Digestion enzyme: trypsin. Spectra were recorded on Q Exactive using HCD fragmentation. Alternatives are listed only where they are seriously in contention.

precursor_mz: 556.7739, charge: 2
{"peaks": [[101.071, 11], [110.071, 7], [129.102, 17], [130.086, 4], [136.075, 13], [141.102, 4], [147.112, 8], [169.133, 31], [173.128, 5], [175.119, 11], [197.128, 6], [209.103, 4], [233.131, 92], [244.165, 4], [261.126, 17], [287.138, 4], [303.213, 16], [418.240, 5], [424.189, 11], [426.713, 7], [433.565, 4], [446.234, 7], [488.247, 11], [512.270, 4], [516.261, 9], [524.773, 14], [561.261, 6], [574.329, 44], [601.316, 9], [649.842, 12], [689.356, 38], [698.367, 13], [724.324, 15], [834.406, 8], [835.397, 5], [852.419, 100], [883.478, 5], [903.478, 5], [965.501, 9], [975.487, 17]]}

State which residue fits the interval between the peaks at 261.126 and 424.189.
Spacing 163.063 -> tyrosine (Y), residue mass 163.063.

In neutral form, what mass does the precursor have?
1111.533 Da = 2 × (m/z − 1.00728).

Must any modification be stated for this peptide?
Yes, the following: oxidation on M1.

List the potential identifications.
* M[Oxidation]IYDGVDRK | 0.99

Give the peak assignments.
- 129.102: y1-H2O
- 130.086: y1-NH3
- 136.075: immonium Y
- 147.112: y1
- 197.128: b2-CH4SO
- 233.131: a2
- 261.126: b2
- 303.213: y2
- 418.240: y3
- 424.189: b3
- 426.713: y7^2+
- 524.773: precursor-CH4SO^2+
- 574.329: y5
- 689.356: y6
- 834.406: y7-H2O
- 835.397: y7-NH3
- 852.419: y7
- 965.501: y8